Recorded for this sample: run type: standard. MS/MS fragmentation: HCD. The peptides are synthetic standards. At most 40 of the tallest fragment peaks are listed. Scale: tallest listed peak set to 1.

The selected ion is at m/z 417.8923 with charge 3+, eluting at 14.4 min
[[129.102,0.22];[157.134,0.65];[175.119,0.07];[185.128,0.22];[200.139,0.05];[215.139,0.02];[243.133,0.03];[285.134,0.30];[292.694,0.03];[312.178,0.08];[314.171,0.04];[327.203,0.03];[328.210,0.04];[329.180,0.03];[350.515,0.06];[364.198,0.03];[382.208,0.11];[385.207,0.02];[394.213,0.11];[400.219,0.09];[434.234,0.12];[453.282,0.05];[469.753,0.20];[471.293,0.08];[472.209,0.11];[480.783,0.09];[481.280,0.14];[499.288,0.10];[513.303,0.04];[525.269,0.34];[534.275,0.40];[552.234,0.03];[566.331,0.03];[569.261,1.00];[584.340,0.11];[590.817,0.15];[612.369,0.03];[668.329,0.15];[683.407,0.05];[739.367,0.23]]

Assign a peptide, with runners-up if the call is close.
{"ALEAKAVPC(cam)HR": "99%"}

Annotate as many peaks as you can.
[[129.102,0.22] unassigned;[157.134,0.65] a(2);[175.119,0.07] y(1);[185.128,0.22] b(2);[200.139,0.05] AK internal;[215.139,0.02] LE-CO internal;[243.133,0.03] LE internal;[285.134,0.30] y(4)++;[292.694,0.03] unassigned;[312.178,0.08] y(2);[314.171,0.04] b(3);[327.203,0.03] unassigned;[328.210,0.04] unassigned;[329.180,0.03] EAK internal;[350.515,0.06] unassigned;[364.198,0.03] unassigned;[382.208,0.11] unassigned;[385.207,0.02] b(4);[394.213,0.11] y(10)+++;[400.219,0.09] EAKA internal;[434.234,0.12] y(7)++;[453.282,0.05] unassigned;[469.753,0.20] y(8)++;[471.293,0.08] unassigned;[472.209,0.11] y(3);[480.783,0.09] unassigned;[481.280,0.14] unassigned;[499.288,0.10] unassigned;[513.303,0.04] b(5);[525.269,0.34] y(9)-H2O++;[534.275,0.40] y(9)++;[552.234,0.03] y(4)-NH3;[566.331,0.03] b(6)-H2O;[569.261,1.00] y(4);[584.340,0.11] b(6);[590.817,0.15] y(10)++;[612.369,0.03] unassigned;[668.329,0.15] y(5);[683.407,0.05] b(7);[739.367,0.23] y(6)]